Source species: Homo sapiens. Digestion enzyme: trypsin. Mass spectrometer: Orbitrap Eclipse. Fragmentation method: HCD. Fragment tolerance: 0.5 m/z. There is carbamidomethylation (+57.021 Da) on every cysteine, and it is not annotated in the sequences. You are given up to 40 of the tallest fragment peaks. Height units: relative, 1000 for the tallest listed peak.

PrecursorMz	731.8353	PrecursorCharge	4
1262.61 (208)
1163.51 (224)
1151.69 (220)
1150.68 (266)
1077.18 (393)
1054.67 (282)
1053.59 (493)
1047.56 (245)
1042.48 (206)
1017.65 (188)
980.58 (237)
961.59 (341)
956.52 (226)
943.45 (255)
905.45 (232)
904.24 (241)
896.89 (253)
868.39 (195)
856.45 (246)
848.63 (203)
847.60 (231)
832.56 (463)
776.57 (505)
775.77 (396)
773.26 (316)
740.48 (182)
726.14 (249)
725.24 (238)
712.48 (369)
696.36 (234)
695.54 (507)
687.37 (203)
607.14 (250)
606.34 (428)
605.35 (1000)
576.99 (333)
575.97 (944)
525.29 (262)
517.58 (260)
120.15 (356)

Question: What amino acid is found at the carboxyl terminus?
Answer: K (lysine).

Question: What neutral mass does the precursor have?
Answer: 2923.312 Da, which is the difference m/z − 1.00728 multiplied by 4.

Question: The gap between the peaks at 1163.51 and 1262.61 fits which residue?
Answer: A residue mass of 99.07, that of valine (V), matches the observed gap of 99.10.

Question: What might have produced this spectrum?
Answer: FPVFNPATEEELCQVEEGDKEDVDK, 99%

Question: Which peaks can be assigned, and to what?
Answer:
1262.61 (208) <y11>
1163.51 (224) <y10>
1151.69 (220) <unknown>
1150.68 (266) <unknown>
1077.18 (393) <unknown>
1054.67 (282) <unknown>
1053.59 (493) <unknown>
1047.56 (245) <unknown>
1042.48 (206) <unknown>
1017.65 (188) <unknown>
980.58 (237) <unknown>
961.59 (341) <y16^2>
956.52 (226) <unknown>
943.45 (255) <unknown>
905.45 (232) <unknown>
904.24 (241) <unknown>
896.89 (253) <y15^2>
868.39 (195) <unknown>
856.45 (246) <b8-H2O>
848.63 (203) <unknown>
847.60 (231) <unknown>
832.56 (463) <y14^2>
776.57 (505) <unknown>
775.77 (396) <y13^2>
773.26 (316) <b7>
740.48 (182) <unknown>
726.14 (249) <unknown>
725.24 (238) <unknown>
712.48 (369) <unknown>
696.36 (234) <unknown>
695.54 (507) <y12^2>
687.37 (203) <unknown>
607.14 (250) <unknown>
606.34 (428) <unknown>
605.35 (1000) <y5 or b5>
576.99 (333) <unknown>
575.97 (944) <unknown>
525.29 (262) <unknown>
517.58 (260) <y13^3 or y9^2>
120.15 (356) <imm(F)>

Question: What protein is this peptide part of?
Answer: Aldehyde dehydrogenase 1A1 (ALDH1A1, P00352), residues 38 to 62.

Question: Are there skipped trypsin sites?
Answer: The sequence shows 1: after K20.

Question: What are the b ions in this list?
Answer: b7.